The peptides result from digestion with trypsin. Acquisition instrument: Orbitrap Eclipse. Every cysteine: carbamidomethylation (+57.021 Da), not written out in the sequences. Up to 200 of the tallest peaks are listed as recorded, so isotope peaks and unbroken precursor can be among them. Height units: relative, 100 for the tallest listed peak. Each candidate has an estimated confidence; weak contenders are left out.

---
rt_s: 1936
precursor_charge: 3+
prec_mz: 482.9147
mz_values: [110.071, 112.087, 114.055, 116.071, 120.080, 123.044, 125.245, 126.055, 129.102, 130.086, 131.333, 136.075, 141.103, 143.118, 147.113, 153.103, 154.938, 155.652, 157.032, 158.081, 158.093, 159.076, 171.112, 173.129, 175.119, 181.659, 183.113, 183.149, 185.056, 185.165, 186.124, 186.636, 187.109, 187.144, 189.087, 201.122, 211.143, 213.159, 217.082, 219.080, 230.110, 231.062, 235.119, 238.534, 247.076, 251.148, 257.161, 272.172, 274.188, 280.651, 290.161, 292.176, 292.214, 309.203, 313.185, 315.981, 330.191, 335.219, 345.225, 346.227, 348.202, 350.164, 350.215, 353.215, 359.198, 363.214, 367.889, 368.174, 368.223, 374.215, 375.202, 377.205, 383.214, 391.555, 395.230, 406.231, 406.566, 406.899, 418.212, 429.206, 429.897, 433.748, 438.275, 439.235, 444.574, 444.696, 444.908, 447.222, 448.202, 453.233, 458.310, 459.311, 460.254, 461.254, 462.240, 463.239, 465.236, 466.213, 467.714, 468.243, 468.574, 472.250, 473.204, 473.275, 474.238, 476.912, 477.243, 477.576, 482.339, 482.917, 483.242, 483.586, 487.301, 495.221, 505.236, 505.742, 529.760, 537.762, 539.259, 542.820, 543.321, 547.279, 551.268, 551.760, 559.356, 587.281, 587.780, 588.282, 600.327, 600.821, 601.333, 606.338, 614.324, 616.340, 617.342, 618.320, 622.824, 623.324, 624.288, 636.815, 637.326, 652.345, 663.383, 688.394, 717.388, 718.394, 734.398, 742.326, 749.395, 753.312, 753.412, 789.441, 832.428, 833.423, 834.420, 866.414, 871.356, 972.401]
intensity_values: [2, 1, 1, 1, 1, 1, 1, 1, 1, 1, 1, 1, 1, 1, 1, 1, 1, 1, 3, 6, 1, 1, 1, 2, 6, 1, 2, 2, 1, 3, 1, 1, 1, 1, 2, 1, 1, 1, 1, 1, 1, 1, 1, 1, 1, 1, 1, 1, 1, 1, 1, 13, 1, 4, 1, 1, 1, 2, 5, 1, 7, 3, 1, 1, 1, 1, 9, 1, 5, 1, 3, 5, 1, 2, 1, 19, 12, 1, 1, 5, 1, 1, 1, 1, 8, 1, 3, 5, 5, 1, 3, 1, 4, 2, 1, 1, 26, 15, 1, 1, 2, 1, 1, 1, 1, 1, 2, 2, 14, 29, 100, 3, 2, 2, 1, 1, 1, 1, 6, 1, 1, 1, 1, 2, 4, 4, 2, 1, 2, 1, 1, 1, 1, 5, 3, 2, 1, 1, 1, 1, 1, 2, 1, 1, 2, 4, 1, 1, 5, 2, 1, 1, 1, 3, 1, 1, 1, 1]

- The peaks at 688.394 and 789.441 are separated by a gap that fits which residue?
  They sit 101.047 apart, and that matches threonine (T) (residue mass 101.048).

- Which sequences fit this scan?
  1. DDDRRTETIAVR, firm

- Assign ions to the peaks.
  112.09 [imm. R-NH3]; 158.09 [y1-NH3]; 175.12 [y1]; 231.06 [b2]; 257.16 [y2-NH3]; 274.19 [y2]; 345.23 [y3]; 346.23 [y3 isotope]; 367.89 [y9+++]; 368.22 [y9+++ isotope]; 395.23 [y7++]; 406.23 [y10+++]; 406.57 [y10+++ isotope]; 406.90 [y10+++ 2nd isotope]; 444.57 [y11+++]; 444.70 [b7++]; 444.91 [y11+++ isotope]; 458.31 [y4]; 459.31 [y4 isotope]; 473.28 [y8++]; 476.91 [precursor-H2O+++]; 477.24 [precursor-NH3+++]; 477.58 [precursor-NH3+++ isotope]; 482.92 [precursor+++]; 495.22 [b8++]; 542.82 [y9-NH3++]; 543.32 [y9-NH3++ isotope]; 551.76 [b9++]; 559.36 [y5]; 587.28 [b10++]; 587.78 [b10++ isotope]; 588.28 [b10++ 2nd isotope]; 600.33 [y10-NH3++]; 636.82 [b11++]; 688.39 [y6]; 789.44 [y7]; 871.36 [b7-NH3]; 972.40 [b8-NH3]